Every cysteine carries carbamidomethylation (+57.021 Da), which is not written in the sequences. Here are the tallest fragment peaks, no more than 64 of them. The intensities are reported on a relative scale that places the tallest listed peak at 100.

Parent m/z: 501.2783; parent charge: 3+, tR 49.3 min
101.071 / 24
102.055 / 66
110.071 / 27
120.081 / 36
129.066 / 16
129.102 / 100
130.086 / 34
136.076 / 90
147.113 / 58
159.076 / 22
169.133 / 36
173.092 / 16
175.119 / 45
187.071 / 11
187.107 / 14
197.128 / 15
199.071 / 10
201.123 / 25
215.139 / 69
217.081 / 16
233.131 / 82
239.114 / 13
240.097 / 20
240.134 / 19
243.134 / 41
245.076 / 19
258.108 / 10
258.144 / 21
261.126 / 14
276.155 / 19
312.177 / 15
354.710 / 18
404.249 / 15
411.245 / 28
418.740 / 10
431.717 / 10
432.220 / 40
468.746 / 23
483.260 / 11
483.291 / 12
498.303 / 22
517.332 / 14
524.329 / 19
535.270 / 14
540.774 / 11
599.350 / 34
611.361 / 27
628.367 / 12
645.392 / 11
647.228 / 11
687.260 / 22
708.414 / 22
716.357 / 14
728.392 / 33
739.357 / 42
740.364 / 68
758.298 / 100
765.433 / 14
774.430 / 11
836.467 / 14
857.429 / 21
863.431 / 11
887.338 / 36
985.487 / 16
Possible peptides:
1) IRLDTEEQLKEK | 99%
Modifications: none | Theoretical neutral mass: 1500.8148 Da | Matched intensity: 29% | Bond coverage: 8 of 11 | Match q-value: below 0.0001 | Protein: Polyribonucleotide nucleotidyltransferase 1, mitochondrial (PNPT1, Q8TCS8) | Protein positions: 316-327 | Measured neutral mass: 1500.813 Da | Order not fixed by the main ion series: I1-D4
What each peak is: immonium Q = 101.071, immonium E = 102.055, y1-H2O = 129.102, y1-NH3 = 130.086, y1 = 147.113, y2-H2O = 258.144, y2 = 276.155, y3 = 404.249, b4 = 498.303, y4 = 517.332, b5 = 599.350, y5-NH3 = 628.367, y5 = 645.392, b6 = 728.392, y6 = 774.430, b7 = 857.429, b8 = 985.487

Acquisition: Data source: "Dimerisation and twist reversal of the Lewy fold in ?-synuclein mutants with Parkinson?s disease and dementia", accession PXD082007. The biological source of the sample is Homo sapiens. Conditions of this sample: material: brain; extract: sarkosyl-insoluble fraction; clinical group: Parkinson's disease; method: label-free LC-MS/MS, Q Exactive Plus. The digestion used trypsin. Fragmentation was carried out by HCD.